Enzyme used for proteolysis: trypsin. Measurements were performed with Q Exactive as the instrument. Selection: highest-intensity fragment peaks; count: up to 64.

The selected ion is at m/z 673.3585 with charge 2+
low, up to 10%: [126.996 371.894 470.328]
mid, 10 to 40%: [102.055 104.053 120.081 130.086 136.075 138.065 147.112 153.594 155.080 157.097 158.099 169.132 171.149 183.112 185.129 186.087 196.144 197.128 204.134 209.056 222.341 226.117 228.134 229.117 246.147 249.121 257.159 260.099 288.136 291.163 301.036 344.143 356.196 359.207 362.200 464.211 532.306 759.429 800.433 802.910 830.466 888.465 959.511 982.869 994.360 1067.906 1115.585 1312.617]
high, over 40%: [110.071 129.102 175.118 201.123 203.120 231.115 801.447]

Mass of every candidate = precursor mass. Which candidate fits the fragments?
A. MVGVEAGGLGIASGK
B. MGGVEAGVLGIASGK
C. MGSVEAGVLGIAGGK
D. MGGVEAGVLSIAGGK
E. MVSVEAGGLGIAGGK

A; MVGVEAGGLGIASGK. Count of matched b and y ions: 11 for A, 5 for B, 2 for C, 3 for D and 4 for E.

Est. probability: 0.99
Ions assigned: imm(E) (102.055), imm(M) (104.053), y1-H2O (129.102), y1-NH3 (130.086), y1 (147.112), internal AGG (186.087), a2 (203.120), y2 (204.134), internal GGL (228.134), b2 (231.115), b3 (288.136), y3 (291.163), y4 (362.200), y6 (532.306), y9 (759.429), y10 (830.466), y11 (959.511), y13 (1115.585)